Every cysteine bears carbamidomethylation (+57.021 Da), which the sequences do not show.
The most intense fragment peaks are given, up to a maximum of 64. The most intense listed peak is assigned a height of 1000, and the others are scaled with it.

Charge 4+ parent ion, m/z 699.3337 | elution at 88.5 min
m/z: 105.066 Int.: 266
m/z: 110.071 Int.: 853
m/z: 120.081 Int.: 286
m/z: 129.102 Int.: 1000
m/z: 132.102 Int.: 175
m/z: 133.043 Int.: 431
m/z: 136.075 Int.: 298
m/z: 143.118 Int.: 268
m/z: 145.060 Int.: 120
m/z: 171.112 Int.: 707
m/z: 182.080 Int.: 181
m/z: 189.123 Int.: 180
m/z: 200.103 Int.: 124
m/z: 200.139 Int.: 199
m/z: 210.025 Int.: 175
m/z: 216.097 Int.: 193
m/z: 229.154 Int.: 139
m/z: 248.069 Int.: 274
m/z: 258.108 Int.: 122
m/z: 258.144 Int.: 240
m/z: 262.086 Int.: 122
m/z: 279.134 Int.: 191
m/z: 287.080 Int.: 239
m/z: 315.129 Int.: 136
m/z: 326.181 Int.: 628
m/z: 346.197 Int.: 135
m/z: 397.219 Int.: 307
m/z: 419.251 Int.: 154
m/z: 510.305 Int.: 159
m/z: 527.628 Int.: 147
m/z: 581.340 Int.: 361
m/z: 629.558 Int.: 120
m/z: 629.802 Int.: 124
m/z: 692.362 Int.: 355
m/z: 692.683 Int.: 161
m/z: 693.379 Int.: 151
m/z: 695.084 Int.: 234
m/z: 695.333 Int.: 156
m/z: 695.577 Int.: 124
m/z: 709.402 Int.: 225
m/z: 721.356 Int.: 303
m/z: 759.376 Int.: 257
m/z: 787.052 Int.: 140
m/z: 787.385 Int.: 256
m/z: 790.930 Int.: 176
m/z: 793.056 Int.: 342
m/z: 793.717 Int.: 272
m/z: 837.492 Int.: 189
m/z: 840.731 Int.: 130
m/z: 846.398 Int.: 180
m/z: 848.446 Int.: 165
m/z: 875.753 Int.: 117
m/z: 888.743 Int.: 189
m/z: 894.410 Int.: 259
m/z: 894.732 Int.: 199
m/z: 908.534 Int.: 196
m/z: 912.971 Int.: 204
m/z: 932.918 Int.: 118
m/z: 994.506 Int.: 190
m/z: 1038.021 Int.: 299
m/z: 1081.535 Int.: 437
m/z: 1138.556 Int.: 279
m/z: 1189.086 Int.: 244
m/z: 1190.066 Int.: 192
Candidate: IGSCTNSSYEDMGRSAAVAKQALAHGL - 99%
Modified residues: only the fixed ones | Elemental formula: C115H188N36O41S2 | Mass error: -4.2 ppm | Share of listed intensity explained: 65% | Bond coverage: 20 of 26 | Source protein: Aconitate hydratase, mitochondrial (ACO2, Q99798) | Residues: 382-408 | Organism: Homo sapiens | Order not fixed by the main ion series: M12-V18
Fragment ions: imm H 110.071, y(1)+ 132.102, imm C(cam) 133.043, imm Y 136.075, a(2)+ 143.118, int(GS) 145.060, b(2)+ 171.112, y(2)+ 189.123, int(QA) 200.103, int(AK) 200.139, int(TN) 216.097, int(SC) 248.069, b(3)+ 258.144, int(CT) 262.086, y(3)+ 326.181, y(4)+ 397.219, y(8)++ 419.251, y(5)+ 510.305, y(16)+++ 527.628, y(6)+ 581.340, prec-NH3++++ 695.084, prec-NH3++++ isotope 695.333, y(7)+ 709.402, y(21)+++ 721.356, y(22)+++ 759.376, y(16)++ 790.930, y(23)+++ 793.056, y(8)+ 837.492, y(24)+++ 846.398, y(17)++ 848.446, y(26)+++ 894.410, y(9)+ 908.534, y(18)++ 912.971, y(19)++ 994.506, y(20)++ 1038.021, y(21)++ 1081.535, y(22)++ 1138.556, y(23)++ 1189.086

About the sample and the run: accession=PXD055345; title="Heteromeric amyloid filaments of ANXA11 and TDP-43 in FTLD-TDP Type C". Taxon: Homo sapiens. The sample: material: prefrontal cortex, sarkosyl-insoluble filament extract; clinical group: FTLD-TDP type C; extract: sarkosyl-insoluble, chymotrypsin digest; fraction: 2. Proteolysis: chymotrypsin. Instrument: Q Exactive Plus; fragmentation: HCD.